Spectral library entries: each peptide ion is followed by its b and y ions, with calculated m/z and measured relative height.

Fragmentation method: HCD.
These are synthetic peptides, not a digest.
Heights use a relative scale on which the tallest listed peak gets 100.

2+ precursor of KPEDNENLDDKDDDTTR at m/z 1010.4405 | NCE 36
175.119;36 "y1"
226.155;33 "b2"
355.198;20 "b3"
377.214;100 "y3"
470.225;22 "b4"
492.241;69 "y4"
607.268;85 "y5"
713.310;14 "b6"
722.295;41 "y6"
833.345;21 "y14++"
850.390;73 "y7"
940.437;13 "b8"
946.393;59 "y16++"
965.417;67 "y8"
1055.464;17 "b9"
1080.444;61 "y9"
1193.528;31 "y10"
1307.571;47 "y11"
1436.614;21 "y12"
1550.656;30 "y13"

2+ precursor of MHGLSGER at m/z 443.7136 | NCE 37
175.119;26 "y1"
269.107;43 "b2"
304.162;2 "y2"
326.128;7 "b3"
361.183;4 "y3"
378.193;28 "y7++"
448.215;16 "y4"
561.299;14 "y5"
618.321;100 "y6"
755.379;11 "y7"

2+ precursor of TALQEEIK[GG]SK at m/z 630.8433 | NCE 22
147.113;6 "y1"
173.092;35 "b2"
234.145;23 "y2"
286.176;23 "b3"
414.235;19 "b4"
476.283;25 "y3"
488.259;12 "y7++"
543.277;11 "b5"
544.801;100 "y8++"
580.320;10 "y9++"
589.367;16 "y4"
672.320;10 "b6"
718.409;30 "y5"
785.404;11 "b7"
847.452;66 "y6"
975.511;56 "y7"
1027.542;13 "b8"
1088.595;22 "y8"
1114.574;4 "b9"

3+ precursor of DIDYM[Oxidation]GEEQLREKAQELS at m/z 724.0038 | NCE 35
106.050;13 "y1"
219.134;13 "y2"
229.118;100 "b2"
344.145;93 "b3"
507.209;7 "b4"
665.852;13 "y11++"
758.884;60 "y13++"
832.401;27 "y14++"
913.933;13 "y15++"
960.511;7 "y8"
971.447;33 "y16++"

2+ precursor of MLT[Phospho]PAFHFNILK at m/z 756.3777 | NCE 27
147.113;19 "y1"
245.132;17 "b2"
260.197;22 "y2"
426.146;63 "b3"
487.324;11 "y4"
543.808;62 "y9++"
570.241;9 "b9++"
626.783;13 "b10++"
690.857;7 "y11++"
771.451;21 "y6"
878.363;6 "b7"
918.520;31 "y7"
989.557;7 "y8"
1086.609;100 "y9"
1252.558;10 "b10"
1365.642;9 "b11"

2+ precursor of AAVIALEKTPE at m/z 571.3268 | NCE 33
143.081;19 "b2"
148.060;5 "y1"
242.150;90 "b3"
245.113;100 "y2"
346.161;17 "y3"
355.234;22 "b4"
358.695;3 "y6++"
426.271;20 "b5"
450.755;2 "y8++"
474.256;12 "y4"
539.355;6 "b6"
603.298;13 "y5"
668.398;4 "b7"
716.383;15 "y6"
787.420;23 "y7"
897.540;15 "b9"
900.504;8 "y8"

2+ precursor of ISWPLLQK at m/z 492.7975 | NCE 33
147.113;22 "y1"
201.123;15 "b2"
275.171;8 "y2"
299.700;8 "y5++"
388.255;17 "y3"
392.739;6 "y6++"
501.340;5 "y4"
598.392;100 "y5"
784.472;32 "y6"
871.504;38 "y7"

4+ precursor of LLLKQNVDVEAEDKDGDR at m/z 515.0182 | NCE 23
175.119;2 "y1"
227.175;20 "b2"
295.648;2 "y5++"
340.259;2 "b3"
347.167;2 "y3"
353.162;3 "y6++"
355.732;4 "b6++"
378.507;2 "y10+++"
405.266;4 "b7++"
417.683;1 "y7++"
449.872;3 "y12+++"
453.202;7 "y8++"
462.779;3 "b8++"
517.723;18 "y9++"
567.257;21 "y10++"
573.271;16 "y15+++"
610.966;100 "y16+++"
624.771;57 "y11++"
648.660;25 "y17+++"
674.305;21 "y12++"
705.316;1 "y6"
710.456;7 "b6"
809.524;1 "b7"
859.403;1 "y15++"
905.396;1 "y8"
924.551;2 "b8"

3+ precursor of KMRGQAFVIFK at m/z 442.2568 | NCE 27
147.113;47 "y1"
294.181;40 "y2"
407.265;13 "y3"
410.218;19 "b7++"
459.753;52 "b8++"
506.334;18 "y4"
516.295;21 "b9++"
533.314;11 "y9++"
589.829;4 "b10++"
598.834;100 "y10++"
653.402;15 "y5"
672.361;16 "b6"
724.439;4 "y6"
819.429;6 "b7"
918.498;14 "b8"
1031.582;4 "b9"